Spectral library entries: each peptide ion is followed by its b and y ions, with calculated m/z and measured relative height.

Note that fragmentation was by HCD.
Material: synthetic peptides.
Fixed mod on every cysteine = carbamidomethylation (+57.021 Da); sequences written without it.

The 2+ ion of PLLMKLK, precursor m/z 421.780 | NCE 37
211.144 / 100% (b2+)
260.197 / 65% (y2+)
632.416 / 58% (y5+)
147.113 / 54% (y1+)
388.292 / 53% (y3+)
519.332 / 49% (y4+)
324.228 / 44% (b3+)
745.500 / 36% (y6+)
455.269 / 4% (b4+)
583.364 / 2% (b5+)

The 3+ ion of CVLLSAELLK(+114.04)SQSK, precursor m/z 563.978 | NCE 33
691.373 / 100% (y5+)
804.457 / 72% (y6+)
449.235 / 67% (y4+)
260.106 / 52% (b2+)
917.541 / 32% (y7+)
373.190 / 31% (b3+)
773.386 / 28% (b7+)
1204.653 / 23% (y10+)
234.145 / 20% (y2+)
402.732 / 20% (y6++)
486.274 / 16% (b4+)
147.113 / 15% (y1+)
602.830 / 15% (y10++)
1046.584 / 15% (y8+)
659.372 / 13% (y11++)
459.274 / 12% (y7++)
644.344 / 10% (b6+)
1117.621 / 10% (y9+)
573.307 / 8% (b5+)
886.470 / 8% (b8+)
362.203 / 7% (y3+)
346.190 / 6% (y5++)
715.914 / 5% (y12++)
523.796 / 3% (y8++)
559.314 / 3% (y9++)

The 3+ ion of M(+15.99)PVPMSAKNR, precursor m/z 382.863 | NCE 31
402.213 / 100% (y7++)
575.326 / 68% (y5+)
803.419 / 40% (y7+)
417.257 / 34% (y3+)
488.294 / 26% (y4+)
289.162 / 25% (y2+)
175.119 / 23% (y1+)
706.366 / 21% (y6+)
288.167 / 12% (y5++)
353.687 / 10% (y6++)
244.651 / 8% (y4++)
344.164 / 8% (b3+)
451.747 / 8% (y8++)
209.132 / 7% (y3++)
245.095 / 6% (b2+)
441.217 / 4% (b4+)
500.274 / 2% (y9++)
572.257 / 1% (b5+)